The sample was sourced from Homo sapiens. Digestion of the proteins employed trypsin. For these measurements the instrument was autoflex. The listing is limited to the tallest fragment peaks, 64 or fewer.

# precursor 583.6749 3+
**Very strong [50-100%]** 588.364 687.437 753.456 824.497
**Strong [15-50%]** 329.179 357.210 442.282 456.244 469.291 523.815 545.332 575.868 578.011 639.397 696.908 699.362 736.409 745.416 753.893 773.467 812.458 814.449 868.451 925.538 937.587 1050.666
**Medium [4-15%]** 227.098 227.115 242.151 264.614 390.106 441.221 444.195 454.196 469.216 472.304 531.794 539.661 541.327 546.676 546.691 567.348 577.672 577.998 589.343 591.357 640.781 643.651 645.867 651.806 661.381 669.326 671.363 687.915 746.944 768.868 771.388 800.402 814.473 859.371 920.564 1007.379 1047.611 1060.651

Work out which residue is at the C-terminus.
Lysine (K)

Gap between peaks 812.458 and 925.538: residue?
For a gap of 113.080, the match is leucine or isoleucine (L/I), with residue mass 113.084.

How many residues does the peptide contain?
Peptide length = 16 residues.

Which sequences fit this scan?
DKLDQVIIHVGALSLK (high)

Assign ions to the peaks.
588.36 [y6]; 687.44 [y7]; 824.50 [y8]; 937.59 [y9]; 469.29 [y9²⁺]; 1050.67 [y10]; 639.40 [y12²⁺]; 696.91 [y13²⁺]; 753.46 [y14²⁺]; 545.33 [y15³⁺]; 357.21 [b3]; 699.36 [b6]; 812.46 [b7]; 925.54 [b8]; 531.79 [b9²⁺]; 745.42 [b14²⁺]; 920.56 [y9-NH3]; 687.92 [y13-H2O²⁺]; 227.10 [b2-NH3]; 736.41 [b14-H2O²⁺]; 671.36 [a6]; 577.67 [precursor-H2O³⁺]; 578.01 [precursor-NH3³⁺]; 329.18 [internal GALS]; 456.24 [internal LDQV]